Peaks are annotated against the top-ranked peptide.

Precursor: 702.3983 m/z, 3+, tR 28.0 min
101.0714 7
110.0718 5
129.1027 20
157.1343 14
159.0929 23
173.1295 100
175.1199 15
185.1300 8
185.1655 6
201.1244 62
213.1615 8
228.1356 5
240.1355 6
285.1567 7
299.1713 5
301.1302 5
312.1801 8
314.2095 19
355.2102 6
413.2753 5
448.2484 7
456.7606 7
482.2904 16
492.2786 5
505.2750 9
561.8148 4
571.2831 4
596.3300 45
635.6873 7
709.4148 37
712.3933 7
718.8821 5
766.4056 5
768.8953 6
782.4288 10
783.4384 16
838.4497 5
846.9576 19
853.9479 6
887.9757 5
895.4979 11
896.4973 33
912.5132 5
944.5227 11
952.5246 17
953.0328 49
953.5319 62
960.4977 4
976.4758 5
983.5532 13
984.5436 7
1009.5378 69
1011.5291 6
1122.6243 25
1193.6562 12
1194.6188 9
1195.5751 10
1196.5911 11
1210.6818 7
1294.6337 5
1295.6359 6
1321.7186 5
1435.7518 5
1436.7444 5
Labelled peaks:
y1 +R	175.1199
y2 +H	312.1801
y4 +GL	482.2904
y5 +N	596.3300
y6 +L	709.4148
y6 2+	355.2102
y7 +W	895.4979
y7 2+	448.2484
y8 +G	952.5246
y9 +G	1009.5378
y9 2+	505.2750
y10 +L	1122.6243
y10 2+	561.8148
y11 +A	1193.6562
y12 +Q	1321.7186
y13 +N	1435.7518
y14 2+ +K	782.4288
y15 2+ +E	846.9576
y16 2+ +V	896.4973
y17 2+ +L	953.0328
y17 3+	635.6873
b2 +TV	201.1244
b3 +L	314.2095
b4 +V	413.2753
b8	912.5132
b8 2+	456.7606
b9 +A	983.5532
b9 2+	492.2786
b12 +LGG	1210.6818
y15-NH3 2+	838.4497
y16-NH3 2+	887.9757
y17-NH3 2+	944.5227
a2	173.1295
internal AL-CO	157.1343
internal AL	185.1300
internal VL-CO	185.1655
internal VL	213.1615
internal LN	228.1356
internal LNG	285.1567
internal ALGG	299.1713
internal GGW	301.1302
imm. Q	101.0714
imm. H	110.0718
imm. W	159.0929
y17 2+ isotope	953.5319
y13 isotope	1436.7444
Peptide call: TVLVEKNQALGGWLNGLHR, 0.99
Mods: none
Molecular formula: C94H153N29O26
Monoisotopic mass: 2104.1542 Da
Precursor mass error: +9.0 ppm
Explained intensity: 86%
Bonds covered: 16 of 18
Organism: Acididesulfobacillus acetoxydans

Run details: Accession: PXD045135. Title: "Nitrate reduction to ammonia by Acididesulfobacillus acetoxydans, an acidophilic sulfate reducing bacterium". Species sampled: Acididesulfobacillus acetoxydans. Digestion protease: trypsin. Instrument: Orbitrap Exploris 480, HCD.